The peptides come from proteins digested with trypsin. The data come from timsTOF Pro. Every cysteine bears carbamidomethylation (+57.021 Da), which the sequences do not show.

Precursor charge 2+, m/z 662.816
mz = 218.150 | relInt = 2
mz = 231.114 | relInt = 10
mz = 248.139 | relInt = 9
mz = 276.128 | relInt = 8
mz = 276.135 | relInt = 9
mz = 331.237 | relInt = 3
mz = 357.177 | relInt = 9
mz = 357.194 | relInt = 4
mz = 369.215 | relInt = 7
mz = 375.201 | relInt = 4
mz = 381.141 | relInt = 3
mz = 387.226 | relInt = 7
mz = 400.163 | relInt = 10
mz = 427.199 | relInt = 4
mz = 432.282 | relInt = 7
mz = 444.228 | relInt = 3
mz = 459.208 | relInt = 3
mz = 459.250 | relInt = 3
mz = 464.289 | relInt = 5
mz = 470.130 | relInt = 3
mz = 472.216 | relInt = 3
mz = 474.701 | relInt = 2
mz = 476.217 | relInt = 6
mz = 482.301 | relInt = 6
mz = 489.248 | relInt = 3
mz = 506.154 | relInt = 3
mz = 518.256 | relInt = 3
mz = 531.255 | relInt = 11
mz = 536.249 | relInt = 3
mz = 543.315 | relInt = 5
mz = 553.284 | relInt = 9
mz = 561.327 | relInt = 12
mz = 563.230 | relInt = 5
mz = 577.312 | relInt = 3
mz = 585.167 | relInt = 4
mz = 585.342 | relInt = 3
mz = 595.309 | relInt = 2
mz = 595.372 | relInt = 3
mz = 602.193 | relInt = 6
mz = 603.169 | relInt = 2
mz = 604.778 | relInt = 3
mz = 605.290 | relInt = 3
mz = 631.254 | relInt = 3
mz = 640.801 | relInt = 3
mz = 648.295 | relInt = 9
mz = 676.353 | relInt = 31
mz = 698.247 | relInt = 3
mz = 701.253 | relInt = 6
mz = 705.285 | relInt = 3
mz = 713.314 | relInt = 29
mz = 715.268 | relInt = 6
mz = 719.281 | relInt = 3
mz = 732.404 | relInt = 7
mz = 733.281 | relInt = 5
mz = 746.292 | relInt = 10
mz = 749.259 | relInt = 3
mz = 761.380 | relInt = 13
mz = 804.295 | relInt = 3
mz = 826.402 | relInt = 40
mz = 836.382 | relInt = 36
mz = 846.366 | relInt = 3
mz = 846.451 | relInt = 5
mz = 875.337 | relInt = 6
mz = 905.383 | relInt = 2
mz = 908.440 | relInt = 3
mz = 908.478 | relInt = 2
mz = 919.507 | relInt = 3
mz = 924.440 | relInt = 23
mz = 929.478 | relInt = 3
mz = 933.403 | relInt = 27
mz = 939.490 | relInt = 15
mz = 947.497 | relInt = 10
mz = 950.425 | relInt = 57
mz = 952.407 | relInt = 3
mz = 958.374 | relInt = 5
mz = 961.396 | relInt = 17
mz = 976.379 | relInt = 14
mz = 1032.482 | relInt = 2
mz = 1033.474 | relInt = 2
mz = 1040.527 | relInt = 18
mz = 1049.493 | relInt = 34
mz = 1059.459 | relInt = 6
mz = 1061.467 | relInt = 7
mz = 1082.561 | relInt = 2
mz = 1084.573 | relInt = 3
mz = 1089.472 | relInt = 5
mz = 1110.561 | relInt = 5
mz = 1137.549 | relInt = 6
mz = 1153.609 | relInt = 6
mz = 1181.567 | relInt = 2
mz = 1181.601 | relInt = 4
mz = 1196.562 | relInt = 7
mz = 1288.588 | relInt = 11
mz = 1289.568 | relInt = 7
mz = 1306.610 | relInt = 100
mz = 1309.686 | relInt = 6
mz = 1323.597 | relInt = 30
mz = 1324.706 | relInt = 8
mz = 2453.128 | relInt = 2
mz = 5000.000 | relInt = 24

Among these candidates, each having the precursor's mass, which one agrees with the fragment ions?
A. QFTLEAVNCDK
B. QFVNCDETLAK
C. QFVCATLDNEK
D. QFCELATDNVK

B
b and y ion matches: 3 for A, 12 for B, 5 for C and 3 for D.

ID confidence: 99%
Fragment matches: y_2 218.15, y_3 331.24, y_4 432.28, y_5 561.33, y_6 676.35, y_7 836.38, y_8 950.43, y_9 1049.49, y_10 1196.56, b_2 276.14, b_3 375.20, b_4 489.25, y_5-H2O 543.32, y_8-NH3 933.40, b_3-H2O 357.19, b_4-NH3 472.22, b_6-H2O 746.29, b_7-H2O 875.34, b_8-H2O 976.38, b_9-H2O 1089.47, a_2 248.14, int DETL 459.21, int CDET 506.15